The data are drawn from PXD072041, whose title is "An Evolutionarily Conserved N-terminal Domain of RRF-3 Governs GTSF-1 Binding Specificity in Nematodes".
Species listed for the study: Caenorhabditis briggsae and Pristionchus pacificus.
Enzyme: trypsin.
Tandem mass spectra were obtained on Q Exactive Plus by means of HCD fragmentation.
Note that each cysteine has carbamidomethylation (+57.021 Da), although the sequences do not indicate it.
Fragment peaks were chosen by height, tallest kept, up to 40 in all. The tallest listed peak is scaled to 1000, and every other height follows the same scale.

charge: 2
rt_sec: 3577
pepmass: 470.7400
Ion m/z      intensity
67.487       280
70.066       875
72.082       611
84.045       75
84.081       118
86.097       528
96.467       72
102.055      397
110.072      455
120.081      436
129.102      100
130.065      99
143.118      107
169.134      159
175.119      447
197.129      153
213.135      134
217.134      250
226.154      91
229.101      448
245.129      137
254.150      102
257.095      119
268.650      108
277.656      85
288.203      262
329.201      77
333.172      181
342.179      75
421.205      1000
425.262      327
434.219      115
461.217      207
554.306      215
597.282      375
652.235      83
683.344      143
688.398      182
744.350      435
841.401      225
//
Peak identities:
175.119: y1
434.219: y3
597.282: y4
744.350: y5
841.401: y6
421.205: y6 2+
197.129: b2
169.134: a2
217.134: PF-CO internal
245.129: PF internal
70.066: immonium P
72.082: immonium V
84.045: immonium Q-NH3
120.081: immonium F
Ranking:
1. VPFYMQR	0.99
Calculated monoisotopic mass: 939.4637 Da; Error: +1.9 ppm; Cleavages seen: 5 of 6; Species: Pristionchus pacificus; Neutral mass: 939.465 Da; Order not fixed by the main ion series: M5-Q6